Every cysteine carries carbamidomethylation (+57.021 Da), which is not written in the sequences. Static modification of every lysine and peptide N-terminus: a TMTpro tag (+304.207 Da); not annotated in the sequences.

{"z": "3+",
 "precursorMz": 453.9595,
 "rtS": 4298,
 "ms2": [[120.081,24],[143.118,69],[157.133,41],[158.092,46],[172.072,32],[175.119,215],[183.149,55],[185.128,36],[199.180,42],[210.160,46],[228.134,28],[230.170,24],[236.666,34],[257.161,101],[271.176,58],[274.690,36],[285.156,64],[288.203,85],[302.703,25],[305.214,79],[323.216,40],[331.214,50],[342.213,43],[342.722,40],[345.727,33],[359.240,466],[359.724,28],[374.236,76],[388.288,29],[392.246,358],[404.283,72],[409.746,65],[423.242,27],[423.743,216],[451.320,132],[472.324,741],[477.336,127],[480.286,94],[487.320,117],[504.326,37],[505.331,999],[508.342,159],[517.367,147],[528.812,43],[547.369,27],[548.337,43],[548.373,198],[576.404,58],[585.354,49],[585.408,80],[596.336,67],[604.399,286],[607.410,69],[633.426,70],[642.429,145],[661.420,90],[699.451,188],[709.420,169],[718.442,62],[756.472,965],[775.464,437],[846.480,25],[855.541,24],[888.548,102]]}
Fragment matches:
175.12,y1 +R
288.20,y2 +L
359.24,y3 +A
472.32,y4 +I
236.67,y4^2
585.41,y5 +L
642.43,y6 +G
699.45,y7 +G
756.47,y8 +G
855.54,y9 +V
392.25,b1 +S
505.33,b2 +L
604.40,b3 +V
661.42,b4 +G
718.44,b5 +G
775.46,b6 +G
888.55,b7 +L
158.09,y1-NH3
271.18,y2-NH3
342.21,y3-NH3
487.32,b2-H2O
477.34,a2
576.40,a3
633.43,a4
157.13,internal-IA-CO
172.07,internal-GGG
185.13,internal-IA
228.13,internal-GGL
285.16,internal-GGGL
305.21,whole tag
Possible sequences:
* SLVGGGLIALR	confident
PTMs: only the fixed ones
Chemical formula: C55[13C]7H111N15[15N]2O16
Monoisotopic mass: 1358.8570 Da
Precursor error: -0.3 ppm
Share of listed intensity explained: 72%
Cleavages seen: 10 of 10
From protein: Synaptic vesicle glycoprotein 2B (Sv2b, Q8BG39)
Protein positions: 663-673
Residues whose order the peaks leave open: none

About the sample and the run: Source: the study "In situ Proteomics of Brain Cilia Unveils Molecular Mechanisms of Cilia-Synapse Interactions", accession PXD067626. The sample material stems from Mus musculus. Streptavidin bead enrichment of biotinylated proteins, on-bead trypsin digestion, TMTpro labelling, pooling, high-pH reversed-phase fractionation (6 or 12 fractions); nanoLC on Accucore C18 with FAIMS on Orbitrap Exploris 480 or Ascend, HCD MS2. Sample details: extract: streptavidin-enriched biotinylated proteins; fraction: fraction 11. Protease used: trypsin. The method of fragmentation was HCD.